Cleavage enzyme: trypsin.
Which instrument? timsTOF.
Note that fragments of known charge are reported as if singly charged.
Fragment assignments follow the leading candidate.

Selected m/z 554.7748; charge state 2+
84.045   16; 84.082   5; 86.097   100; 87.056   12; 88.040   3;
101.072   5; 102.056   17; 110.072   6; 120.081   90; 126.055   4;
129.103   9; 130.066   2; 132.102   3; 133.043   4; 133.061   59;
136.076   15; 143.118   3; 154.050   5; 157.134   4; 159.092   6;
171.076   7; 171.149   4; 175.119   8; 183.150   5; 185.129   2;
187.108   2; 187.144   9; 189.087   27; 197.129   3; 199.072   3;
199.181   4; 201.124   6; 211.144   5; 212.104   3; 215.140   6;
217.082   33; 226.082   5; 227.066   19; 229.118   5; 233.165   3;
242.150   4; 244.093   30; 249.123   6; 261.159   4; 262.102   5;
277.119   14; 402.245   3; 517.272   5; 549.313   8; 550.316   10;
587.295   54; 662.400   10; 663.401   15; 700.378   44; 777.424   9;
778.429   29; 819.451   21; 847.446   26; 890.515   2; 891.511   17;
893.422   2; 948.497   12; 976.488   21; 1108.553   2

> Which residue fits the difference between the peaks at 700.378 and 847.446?
Gap of 147.068 observed, consistent with residue mass 147.068 for phenylalanine (F).

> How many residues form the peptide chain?
The peptide has 9 residues.

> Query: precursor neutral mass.
Subtract 1.00728 from the m/z and multiply the result by 2: 1107.535 Da.

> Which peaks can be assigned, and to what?
| m/z | ion |
|---|---|
| 84.05 | E-H2O immonium |
| 86.10 | L/I immonium |
| 87.06 | N immonium |
| 88.04 | D immonium |
| 102.06 | E immonium |
| 120.08 | F immonium |
| 133.06 | y1 |
| 201.12 | internal-DL-CO |
| 229.12 | internal-DL |
| 233.17 | internal-LF-CO |
| 244.09 | y2-H2O |
| 249.12 | internal-FE-CO |
| 261.16 | internal-LF |
| 262.10 | y2 |
| 277.12 | internal-FE |
| 587.30 | b5 |
| 700.38 | b6 |
| 819.45 | a7 |
| 847.45 | b7 |
| 948.50 | a8 |
| 976.49 | b8 |

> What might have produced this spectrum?
RAPFDLFEN
How sure: 0.95

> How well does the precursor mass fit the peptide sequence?
The theoretical m/z is 554.7747, which gives an error of +0.1 ppm.

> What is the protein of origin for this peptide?
Heat shock protein HSP 90-alpha (Hsp90aa1, P07901), residues 347 to 355 (other genes whose proteins hold it: 1).